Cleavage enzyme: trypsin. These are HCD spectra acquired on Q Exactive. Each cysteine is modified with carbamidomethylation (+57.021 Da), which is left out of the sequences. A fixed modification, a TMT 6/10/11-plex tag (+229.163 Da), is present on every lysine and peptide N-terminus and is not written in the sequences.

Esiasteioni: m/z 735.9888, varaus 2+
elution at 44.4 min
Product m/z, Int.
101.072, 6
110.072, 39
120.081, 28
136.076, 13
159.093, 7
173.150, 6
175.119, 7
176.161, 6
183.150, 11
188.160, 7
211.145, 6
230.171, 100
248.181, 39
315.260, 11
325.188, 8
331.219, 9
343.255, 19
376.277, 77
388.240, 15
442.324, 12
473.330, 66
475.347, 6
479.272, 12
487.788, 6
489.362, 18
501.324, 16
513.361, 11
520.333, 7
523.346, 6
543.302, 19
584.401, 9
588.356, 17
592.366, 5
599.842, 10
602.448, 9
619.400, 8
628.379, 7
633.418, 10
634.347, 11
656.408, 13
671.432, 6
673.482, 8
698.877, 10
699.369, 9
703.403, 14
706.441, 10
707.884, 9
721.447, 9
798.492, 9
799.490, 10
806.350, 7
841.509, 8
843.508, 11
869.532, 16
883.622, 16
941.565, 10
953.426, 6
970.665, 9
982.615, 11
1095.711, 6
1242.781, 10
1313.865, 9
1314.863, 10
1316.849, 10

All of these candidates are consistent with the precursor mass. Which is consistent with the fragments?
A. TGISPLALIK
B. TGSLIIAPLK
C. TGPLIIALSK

A, namely TGISPLALIK.

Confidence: 0.99
Ions assigned: y1 at 376.277; y2 at 489.362; y3 at 602.448; y4 at 673.482; y6 at 883.622; b1 at 331.219; b2 at 388.240; b3 at 501.324; b4 at 588.356; b6 at 798.492; b7 at 869.532; b8 at 982.615; a3 at 473.330; tag ion at 230.171